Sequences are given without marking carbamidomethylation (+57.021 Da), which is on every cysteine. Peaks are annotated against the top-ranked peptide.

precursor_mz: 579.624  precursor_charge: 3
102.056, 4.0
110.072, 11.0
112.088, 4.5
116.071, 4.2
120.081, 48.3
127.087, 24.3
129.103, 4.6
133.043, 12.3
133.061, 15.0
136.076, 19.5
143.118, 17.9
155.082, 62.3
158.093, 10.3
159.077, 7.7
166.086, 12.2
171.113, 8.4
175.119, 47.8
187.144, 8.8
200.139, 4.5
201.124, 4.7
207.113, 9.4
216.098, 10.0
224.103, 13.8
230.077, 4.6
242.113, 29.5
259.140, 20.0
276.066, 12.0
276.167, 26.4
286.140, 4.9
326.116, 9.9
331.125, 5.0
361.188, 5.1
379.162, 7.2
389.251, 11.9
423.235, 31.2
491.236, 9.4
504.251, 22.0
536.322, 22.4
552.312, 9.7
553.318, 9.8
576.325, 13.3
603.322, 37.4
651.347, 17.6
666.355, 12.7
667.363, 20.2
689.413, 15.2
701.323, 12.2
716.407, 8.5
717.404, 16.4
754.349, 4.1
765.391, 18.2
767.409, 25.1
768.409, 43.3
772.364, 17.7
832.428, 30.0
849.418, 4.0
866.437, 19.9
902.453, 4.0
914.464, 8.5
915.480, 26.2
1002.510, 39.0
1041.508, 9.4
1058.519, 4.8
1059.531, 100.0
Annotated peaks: [(175.119, "y1 +R"), (276.167, "y2 +T"), (423.235, "y3 +F"), (536.322, "y4 +I"), (651.347, "y5 +D"), (765.391, "y6 +N"), (866.437, "y7 +T"), (701.323, "b6"), (772.364, "b7 +A"), (158.093, "y1-NH3"), (259.140, "y2-NH3"), (849.418, "y7-NH3"), (754.349, "b7-H2O"), (331.125, "int(TND)"), (102.056, "imm(E)"), (110.072, "imm(H)"), (112.088, "imm(R-NH3)"), (120.081, "imm(F)"), (136.076, "imm(Y)")]
Hits:
  YEHSLAAVTNDIFTR, probability 99%
Modifications: none
Calculated monoisotopic mass: 1735.8529 Da
Matched intensity: 31%
Cleavages seen: 9 of 14
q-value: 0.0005
Protein's organism: Neurospora crassa
Precursor neutral mass: 1735.850 Da
Order not fixed by the main ion series: Y1-A6

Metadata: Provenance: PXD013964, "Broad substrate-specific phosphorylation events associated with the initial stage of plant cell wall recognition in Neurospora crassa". The origin of the sample is Neurospora crassa. The sample: strain: FGSC 2489; genotype: wild type; medium: Vogel's salts, pre-grown on 2% sucrose; treatment: D-galacturonic acid + L-rhamnose; dose: 1 mM each; time: 2 minute. Cleaved with trypsin. Acquisition was done on Q Exactive.